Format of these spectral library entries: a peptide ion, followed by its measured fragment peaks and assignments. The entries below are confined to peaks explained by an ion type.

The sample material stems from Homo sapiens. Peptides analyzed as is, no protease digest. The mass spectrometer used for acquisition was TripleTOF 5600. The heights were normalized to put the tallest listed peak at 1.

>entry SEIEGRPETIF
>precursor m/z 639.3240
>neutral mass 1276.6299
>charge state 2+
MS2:
217.083 = 0.82 [b2]
672.330 = 0.16 [b6]
762.422 = 0.16 [y6]
819.429 = 0.52 [y7]
870.429 = 0.12 [a8]
898.432 = 0.27 [b8]
948.469 = 1.00 [y8]
981.450 = 0.49 [b9-H2O]
999.459 = 0.31 [b9]
1061.555 = 0.25 [y9]
Match confidence: almost certain

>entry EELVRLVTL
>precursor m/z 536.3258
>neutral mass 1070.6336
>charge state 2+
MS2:
86.099 = 0.55 [L/I immonium]
132.103 = 0.28 [y1]
201.122 = 0.08 [int. VT]
215.141 = 0.14 [y2-H2O]
231.097 = 0.48 [a2]
233.150 = 1.00 [y2]
241.083 = 0.21 [b2-H2O]
259.092 = 0.30 [b2]
354.167 = 0.25 [b3-H2O]
372.171 = 0.05 [b3]
453.236 = 0.07 [b4-H2O]
461.777 = 0.16 [b8-H2O^2+]
468.331 = 0.05 [int. VRLV]
601.398 = 0.32 [y5]
609.332 = 0.99 [b5-H2O]
610.313 = 0.05 [b5-NH3]
627.340 = 0.14 [b5]
682.464 = 0.11 [y6-H2O]
700.475 = 0.30 [y6]
722.416 = 0.28 [b6-H2O]
740.424 = 0.19 [b6]
811.496 = 0.26 [a7]
813.556 = 0.06 [y7]
821.486 = 0.78 [b7-H2O]
839.512 = 0.33 [b7]
922.533 = 0.31 [b8-H2O]
940.541 = 0.19 [b8]
942.589 = 0.05 [y8]
Match confidence: almost certain

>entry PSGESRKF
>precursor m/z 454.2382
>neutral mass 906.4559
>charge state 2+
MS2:
70.066 = 0.08 [P immonium]
157.098 = 0.01 [a2]
185.091 = 0.02 [b2]
445.729 = 0.02 [p-NH3^2+]
537.313 = 0.05 [y4]
723.383 = 0.16 [y6]
742.389 = 0.04 [b7]
792.405 = 0.02 [y7-H2O]
810.407 = 0.06 [y7]
907.465 = 1.00 [p]
Match confidence: almost certain